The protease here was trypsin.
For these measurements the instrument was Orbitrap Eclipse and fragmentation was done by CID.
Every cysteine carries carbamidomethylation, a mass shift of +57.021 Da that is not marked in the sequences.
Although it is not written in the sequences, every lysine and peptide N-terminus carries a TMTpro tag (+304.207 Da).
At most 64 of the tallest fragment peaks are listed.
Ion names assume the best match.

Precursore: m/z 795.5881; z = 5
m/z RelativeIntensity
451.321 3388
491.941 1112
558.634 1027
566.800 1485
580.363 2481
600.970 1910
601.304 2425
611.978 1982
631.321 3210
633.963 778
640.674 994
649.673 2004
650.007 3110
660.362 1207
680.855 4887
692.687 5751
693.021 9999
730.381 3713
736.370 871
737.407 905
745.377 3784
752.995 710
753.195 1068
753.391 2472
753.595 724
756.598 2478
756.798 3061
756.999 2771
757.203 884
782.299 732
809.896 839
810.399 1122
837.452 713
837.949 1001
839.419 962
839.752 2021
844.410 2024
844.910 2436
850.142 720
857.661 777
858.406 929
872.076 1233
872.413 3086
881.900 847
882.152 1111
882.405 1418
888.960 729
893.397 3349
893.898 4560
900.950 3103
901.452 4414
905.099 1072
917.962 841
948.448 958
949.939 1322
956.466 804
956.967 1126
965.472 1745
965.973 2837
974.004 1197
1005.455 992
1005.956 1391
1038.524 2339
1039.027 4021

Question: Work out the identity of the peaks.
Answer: 451.321 = y_1 +K, 580.363 = y_2 +E, 566.800 = y_7++, 631.321 = y_8++ +E, 680.855 = y_9++ +V, 745.377 = y_10++ +E, 809.896 = y_11++ +E, 893.397 = y_12++ +S(ph), 949.939 = y_13++ +L, 737.407 = b_7++, 491.941 = b_7+++, 837.452 = b_9++ +EA, 558.634 = b_9+++, 611.978 = b_10+++ +C, 974.004 = b_11++ +L, 649.673 = b_11+++, 1038.524 = b_12++ +E, 692.687 = b_12+++, 730.381 = b_13+++ +L, 872.076 = b_16+++ +S(ph)EE, 905.099 = b_17+++ +V, 736.370 = y_10-H2O++, 844.410 = y_12-H3PO4++, 900.950 = y_13-H3PO4++, 1005.455 = y_14-H2O++, 1005.956 = y_14-NH3++, 650.007 = b_11+++ M+1, 693.021 = b_12+++ M+1, 810.399 = y_11++ M+1, 837.949 = b_9++ M+1, 844.910 = y_12-H3PO4++ M+1, 872.413 = b_16+++ M+1, 893.898 = y_12++ M+1, 901.452 = y_13-H3PO4++ M+1, 1039.027 = b_12++ M+1

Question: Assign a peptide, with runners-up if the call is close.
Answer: RKS(ph)NALDEACLELS(ph)EEVENDVSHEK, strong

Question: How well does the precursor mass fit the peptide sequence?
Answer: The theoretical m/z is 795.5873, which gives an error of +1.1 ppm.

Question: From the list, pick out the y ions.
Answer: y1, y2, y7, y8, y9, y10, y11, y12 and y13.